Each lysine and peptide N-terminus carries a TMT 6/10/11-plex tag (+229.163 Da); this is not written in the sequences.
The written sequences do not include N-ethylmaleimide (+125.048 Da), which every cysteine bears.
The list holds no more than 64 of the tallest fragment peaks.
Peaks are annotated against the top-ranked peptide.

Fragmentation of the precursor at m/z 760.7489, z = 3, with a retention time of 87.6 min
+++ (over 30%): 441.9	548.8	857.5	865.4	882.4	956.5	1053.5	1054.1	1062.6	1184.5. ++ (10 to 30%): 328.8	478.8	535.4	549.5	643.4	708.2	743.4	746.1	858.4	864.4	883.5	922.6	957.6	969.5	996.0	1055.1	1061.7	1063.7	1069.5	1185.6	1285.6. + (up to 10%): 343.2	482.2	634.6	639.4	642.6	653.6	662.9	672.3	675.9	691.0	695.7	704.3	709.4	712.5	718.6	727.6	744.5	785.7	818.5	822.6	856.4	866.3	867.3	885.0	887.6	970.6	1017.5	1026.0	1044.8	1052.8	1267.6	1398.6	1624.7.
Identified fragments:
- 328.8: y(5)(2+)
- 343.2: b(1)
- 441.9: y(7)(2+)
- 478.8: b(6)(2+)
- 535.4: b(7)(2+)
- 548.8: y(9)(2+)
- 634.6: b(9)-18(2+)
- 639.4: y(5)-17
- 643.4: b(9)(2+)
- 662.9: y(11)(2+)
- 672.3: b(3)
- 691.0: b(10)-18(2+)
- 712.5: y(12)(2+)
- 743.4: b(4)
- 857.5: b(5)
- 858.4: b(5)+i
- 864.4: y(7)-18
- 865.4: y(7)-17
- 866.3: y(7)-17+i
- 882.4: y(7)
- 883.5: y(7)+i
- 956.5: b(6)
- 957.6: b(6)+i
- 969.5: y(16)(2+)
- 996.0: b(15)(2+)
- 1053.5: b(16)(2+)
- 1069.5: b(7)
- 1184.5: b(8)
- 1185.6: b(8)+i
- 1267.6: b(9)-18
- 1285.6: b(9)
- 1398.6: b(10)
- 1624.7: b(12)
Likeliest peptide: ICTANVIDTIPEPLRDR - confident, 99%
Error: +4.5 ppm
Share of listed intensity explained: 67%
Cleavages seen: 12 of 16
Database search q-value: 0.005
Protein: Lon protease homolog, mitochondrial (Lonp1, Q8CGK3)
Residues: 625-641
Species: Mus musculus
Measured neutral mass: 2279.225 Da
Residues whose order the peaks leave open: C2-T3, P11-E12, P13-R15

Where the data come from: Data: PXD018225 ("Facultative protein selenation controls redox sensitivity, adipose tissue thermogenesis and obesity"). The material is from Mus musculus. For digestion, trypsin was used. MS2 spectra: CID, acquired on LTQ Orbitrap Velos. Expect fragment mass errors of up to 0.5 m/z.